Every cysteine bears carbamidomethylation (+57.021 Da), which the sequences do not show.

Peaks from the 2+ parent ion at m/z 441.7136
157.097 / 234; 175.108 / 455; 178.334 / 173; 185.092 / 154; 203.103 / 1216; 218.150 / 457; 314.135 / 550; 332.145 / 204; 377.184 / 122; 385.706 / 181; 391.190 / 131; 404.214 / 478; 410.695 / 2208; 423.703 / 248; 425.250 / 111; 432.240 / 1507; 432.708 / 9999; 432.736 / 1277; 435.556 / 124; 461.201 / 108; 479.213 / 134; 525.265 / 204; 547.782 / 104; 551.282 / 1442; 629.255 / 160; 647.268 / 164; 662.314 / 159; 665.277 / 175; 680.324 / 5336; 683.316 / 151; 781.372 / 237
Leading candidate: TTEFGEAK
ID confidence: very strong
Chemical formula: C38H59N9O15; Calculated monoisotopic mass: 881.4131 Da; Precursor error: -0.5 ppm; Explained intensity: 76%; Backbone bonds with an ion: 5 of 7; From protein: Protein translocase subunit SecA 1 (secA1, Q99VM2); Protein positions: 794-801
Assigned peaks:
a2	175.108
b2-H2O	185.092
b2	203.103
y2	218.150
b3-H2O	314.135
b3	332.145
y7(2+)	391.190
y4	404.214
p-H2O(2+)	432.708
b4-H2O	461.201
b4	479.213
y5	551.282
b6-H2O	647.268
y6-H2O	662.314
b6	665.277
y6	680.324
y7	781.372

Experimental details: The origin of the sample is Staphylococcus aureus. Recorded for this sample: strain: USA300 JE2; material: cells; medium: tryptic soy agar with 100 mM MgCl2; time: 24 h growth; extract: streptavidin enrichment of probe-labelled proteins. enzyme=trypsin. The instrument in this experiment was LTQ Orbitrap; ions were fragmented by CID.